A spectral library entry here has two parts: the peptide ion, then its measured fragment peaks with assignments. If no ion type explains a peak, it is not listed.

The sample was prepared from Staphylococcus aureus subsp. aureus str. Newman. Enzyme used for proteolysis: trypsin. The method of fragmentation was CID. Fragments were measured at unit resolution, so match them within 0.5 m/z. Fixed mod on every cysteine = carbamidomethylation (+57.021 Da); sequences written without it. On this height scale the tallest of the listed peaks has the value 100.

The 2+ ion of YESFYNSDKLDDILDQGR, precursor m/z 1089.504
360.2|43 (y3)
475.3|19 (y4)
588.4|24 (y5)
701.6|100 (y6)
816.5|69 (y7)
826.6|35 (y14++)
891.3|11 (b7 or y15-H2O++)
900.1|37 (y15++)
931.5|76 (y8)
932.6|8 (y8 13C)
943.7|88 (y16++)
988.4|10 (b8-H2O)
1006.6|20 (b8)
1044.8|59 (y9)
1045.7|16 (y9 13C)
1172.8|69 (y10)
1173.9|12 (y10 13C)
1229.6|15 (b10-H2O)
1230.4|12 (b10-H2O 13C)
1247.6|24 (b10)
1287.8|27 (y11)
1288.7|10 (y11 13C)
1362.7|46 (b11)
1363.9|15 (b11 13C)
1374.9|49 (y12)
1375.9|14 (y12 13C)
1477.8|59 (b12)
1488.8|41 (y13)
1489.7|11 (y13 13C)
1651.9|26 (y14)
1703.9|18 (b14)
1819.0|68 (b15)
1820.0|8 (b15 13C)
Match probability: 0.99

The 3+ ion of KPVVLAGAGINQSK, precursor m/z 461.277
304.8|15 (b6++)
359.3|16 (y7++)
368.8|52 (b8++)
387.7|45 (y8++)
397.3|37 (b9++)
423.4|19 (y9++)
476.3|99 (y4)
480.0|11 (y10++)
574.8|22 (b12++)
589.4|44 (y5)
608.5|38 (b6)
618.4|28 (b13++ or y13-H2O++)
646.4|100 (y6)
665.4|39 (b7)
736.5|44 (b8)
774.5|26 (y8)
793.5|32 (b9)
Match probability: 0.99

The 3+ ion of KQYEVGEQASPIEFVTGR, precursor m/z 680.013
432.3|13 (y4)
503.3|27 (y9++)
517.5|21 (b9++)
560.7|33 (b10++)
579.4|34 (y5)
609.6|10 (b11++)
648.3|21 (b5)
649.4|10 (b5 13C)
708.4|46 (y6)
730.6|19 (b13++)
803.9|17 (b14++)
821.5|17 (y7)
834.5|12 (b7)
853.6|24 (b15++)
904.2|30 (b16++)
918.6|100 (y8)
919.7|37 (y8 13C)
1005.6|19 (y9)
1033.6|13 (b9)
1120.7|36 (b10)
1121.6|13 (b10 13C)
Match probability: 0.99

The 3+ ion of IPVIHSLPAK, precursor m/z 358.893
315.2|8 (y3)
321.2|16 (y9+++)
423.7|2 (y8-H2O++)
432.8|12 (y8++)
472.3|16 (y9-H2O++)
481.4|100 (y9++)
515.4|2 (y5)
Match probability: 0.99

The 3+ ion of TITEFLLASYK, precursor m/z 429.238
344.5|8 (b6-H2O++)
353.2|16 (b6++)
409.8|31 (b7++)
450.4|5 (y4-H2O)
468.4|82 (y4)
581.5|100 (y5)
592.3|60 (b5)
694.6|15 (y6)
705.5|66 (b6)
Match probability: 0.85